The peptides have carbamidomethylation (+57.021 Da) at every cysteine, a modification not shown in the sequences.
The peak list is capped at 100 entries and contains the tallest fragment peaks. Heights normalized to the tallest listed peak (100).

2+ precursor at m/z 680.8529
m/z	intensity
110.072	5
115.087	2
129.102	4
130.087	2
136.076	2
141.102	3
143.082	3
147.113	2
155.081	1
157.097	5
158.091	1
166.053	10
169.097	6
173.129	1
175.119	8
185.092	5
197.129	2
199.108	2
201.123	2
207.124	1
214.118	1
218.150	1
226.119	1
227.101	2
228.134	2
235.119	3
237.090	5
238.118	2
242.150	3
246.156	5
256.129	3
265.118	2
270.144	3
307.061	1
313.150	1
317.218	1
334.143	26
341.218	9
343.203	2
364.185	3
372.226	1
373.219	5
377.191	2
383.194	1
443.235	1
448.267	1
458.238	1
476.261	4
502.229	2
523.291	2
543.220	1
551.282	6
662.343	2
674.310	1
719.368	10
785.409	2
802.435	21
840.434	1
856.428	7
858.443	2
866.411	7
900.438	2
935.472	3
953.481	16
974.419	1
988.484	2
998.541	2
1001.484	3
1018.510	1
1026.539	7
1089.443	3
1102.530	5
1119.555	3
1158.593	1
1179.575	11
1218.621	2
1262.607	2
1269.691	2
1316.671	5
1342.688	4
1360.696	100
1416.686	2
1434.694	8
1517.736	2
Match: AAVTTDCLRPTR
Estimated probability: 99%
Mods: only the fixed ones
Formula: C55H97N19O19S
Calculated monoisotopic mass: 1359.6929 Da
Mass error: -1.2 ppm
Share of listed intensity explained: 41%
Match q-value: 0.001
Neutral mass: 1359.691 Da
Order taken from the database: T5-D6, C7-R9, P10-T11
Peak labels: 175.119 (y1); 373.219 (y3); 802.435 (y6); 1018.510 (y8); 1119.555 (y9); 1218.621 (y10); 143.082 (b2); 242.150 (b3); 988.484 (b9); 158.091 (y1-NH3); 785.409 (y6-NH3); 900.438 (y7-NH3); 1001.484 (y8-NH3); 1102.530 (y9-NH3); 551.282 (y9-H2O^2); 115.087 (a2); 1360.696 (p)

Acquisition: The study covers Spodoptera frugiperda and Trichoplusia ni. The digestion used trypsin. Multiply charged fragments may be listed at their singly charged m/z, since the data were charge-deconvoluted.